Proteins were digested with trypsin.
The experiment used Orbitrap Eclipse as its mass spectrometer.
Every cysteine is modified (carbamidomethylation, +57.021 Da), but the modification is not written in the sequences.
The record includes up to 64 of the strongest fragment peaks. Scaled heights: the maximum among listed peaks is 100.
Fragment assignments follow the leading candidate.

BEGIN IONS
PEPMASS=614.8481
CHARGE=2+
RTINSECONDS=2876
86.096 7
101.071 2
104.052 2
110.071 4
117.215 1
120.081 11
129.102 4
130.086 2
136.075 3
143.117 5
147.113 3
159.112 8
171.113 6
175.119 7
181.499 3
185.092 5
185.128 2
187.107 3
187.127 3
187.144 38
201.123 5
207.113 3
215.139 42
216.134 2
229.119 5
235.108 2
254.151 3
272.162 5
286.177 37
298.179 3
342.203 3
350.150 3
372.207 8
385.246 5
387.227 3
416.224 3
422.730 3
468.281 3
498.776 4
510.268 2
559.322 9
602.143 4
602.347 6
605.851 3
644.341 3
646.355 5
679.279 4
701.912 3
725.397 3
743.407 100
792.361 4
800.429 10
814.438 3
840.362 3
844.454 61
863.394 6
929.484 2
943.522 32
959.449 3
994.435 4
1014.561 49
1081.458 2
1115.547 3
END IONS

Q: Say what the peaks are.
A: immonium L/I at 86.10, int. AV-CO at 143.12, int. AV at 171.11, y1 at 175.12, int. PS at 185.09, int. LA at 185.13, a2 at 187.14, int. VT at 201.12, b2 at 215.14, int. AVT-H2O at 254.15, int. AVT at 272.16, b3 at 286.18, int. VTP at 298.18, y7++ at 372.21, b4 at 385.25, y8++ at 422.73, b5-H2O at 468.28, y10-H2O++ at 498.78, y5 at 559.32, p-H2O++ at 605.85, y6 at 646.36, y7-H2O at 725.40, y7 at 743.41, y8 at 844.45, y9 at 943.52, y10 at 1014.56

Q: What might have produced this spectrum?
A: TLAVTPSPSLSR
Conf.: 99%

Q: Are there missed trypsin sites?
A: Missed cleavages: none.

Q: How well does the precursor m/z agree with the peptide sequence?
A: Error in ppm: -0.5 (calculated m/z 614.8484).

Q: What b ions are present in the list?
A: b2, b3 and b4.